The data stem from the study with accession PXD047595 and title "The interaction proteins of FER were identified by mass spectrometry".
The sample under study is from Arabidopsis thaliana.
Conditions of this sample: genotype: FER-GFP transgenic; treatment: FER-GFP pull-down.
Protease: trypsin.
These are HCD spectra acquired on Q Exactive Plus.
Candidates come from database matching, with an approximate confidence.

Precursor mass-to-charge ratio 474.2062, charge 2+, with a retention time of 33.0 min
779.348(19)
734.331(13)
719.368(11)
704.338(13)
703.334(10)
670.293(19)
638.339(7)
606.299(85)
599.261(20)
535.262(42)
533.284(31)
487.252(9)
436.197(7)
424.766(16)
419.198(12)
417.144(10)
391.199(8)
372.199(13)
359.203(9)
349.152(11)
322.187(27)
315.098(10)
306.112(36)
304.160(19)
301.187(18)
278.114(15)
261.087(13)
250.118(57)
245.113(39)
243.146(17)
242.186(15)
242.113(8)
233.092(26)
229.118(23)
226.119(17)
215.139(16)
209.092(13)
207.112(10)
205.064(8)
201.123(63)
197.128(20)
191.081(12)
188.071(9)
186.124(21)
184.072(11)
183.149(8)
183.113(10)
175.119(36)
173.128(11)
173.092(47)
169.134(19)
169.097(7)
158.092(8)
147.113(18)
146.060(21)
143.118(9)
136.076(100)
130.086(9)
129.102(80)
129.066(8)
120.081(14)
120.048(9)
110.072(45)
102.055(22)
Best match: NYAYNM[Oxidation]R [55%]
Neutral mass: 946.398 Da
Identified fragments:
Y immonium: 136.076
y5-CH4SO: 606.299
a2: 250.118
y4-CH4SO: 535.262
y1: 175.119
y4: 599.261
y5: 670.293
b2: 278.114
y3-CH4SO: 372.199
b2-NH3: 261.087
b3: 349.152
y1-NH3: 158.092
y3: 436.197